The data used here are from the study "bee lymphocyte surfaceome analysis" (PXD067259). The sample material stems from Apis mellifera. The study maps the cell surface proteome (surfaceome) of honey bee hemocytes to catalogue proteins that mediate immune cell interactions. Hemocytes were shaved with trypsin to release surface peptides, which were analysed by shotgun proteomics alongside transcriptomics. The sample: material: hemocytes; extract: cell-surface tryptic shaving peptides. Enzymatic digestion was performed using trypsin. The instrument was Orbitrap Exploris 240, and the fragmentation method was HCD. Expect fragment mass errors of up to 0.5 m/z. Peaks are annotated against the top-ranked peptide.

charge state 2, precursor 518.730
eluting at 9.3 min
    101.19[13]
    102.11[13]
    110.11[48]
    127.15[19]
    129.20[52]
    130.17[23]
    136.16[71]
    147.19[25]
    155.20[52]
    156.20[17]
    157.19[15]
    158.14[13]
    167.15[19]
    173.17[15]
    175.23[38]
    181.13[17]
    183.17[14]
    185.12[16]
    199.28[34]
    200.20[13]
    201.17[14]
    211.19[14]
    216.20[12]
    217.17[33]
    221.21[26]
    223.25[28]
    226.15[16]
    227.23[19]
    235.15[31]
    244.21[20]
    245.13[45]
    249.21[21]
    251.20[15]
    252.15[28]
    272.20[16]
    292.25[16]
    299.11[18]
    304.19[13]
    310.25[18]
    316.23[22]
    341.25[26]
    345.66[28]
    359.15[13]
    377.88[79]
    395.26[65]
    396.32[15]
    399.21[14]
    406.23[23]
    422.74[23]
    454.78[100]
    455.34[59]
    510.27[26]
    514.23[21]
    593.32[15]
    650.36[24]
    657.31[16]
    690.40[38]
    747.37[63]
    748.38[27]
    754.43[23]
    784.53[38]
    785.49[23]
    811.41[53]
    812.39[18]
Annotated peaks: 454.78 is y8++ | 377.88 is y6++ | 136.16 is immonium Y | 395.26 is y3 | 811.41 is y7 | 129.20 is b2 | 175.23 is y1 | 510.27 is y4 | 754.43 is y6 | 406.23 is y7++ | 812.39 is y7 iso1 | 657.31 is y5 | 226.15 is b3 | 396.32 is y3 iso1 | 101.19 is a2
Match: GAPGPM(ox)DYGR [very strong]
Mods: oxidation on M6
Formula: C43H65N13O15S
Calculated monoisotopic mass: 1035.4444 Da
Intensity explained: 34%
Backbone bonds with an ion: 7 of 9
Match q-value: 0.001
Species: Apis mellifera
Precursor neutral mass: 1035.445 Da
Residues whose order the peaks leave open: G1-A2, Y8-G9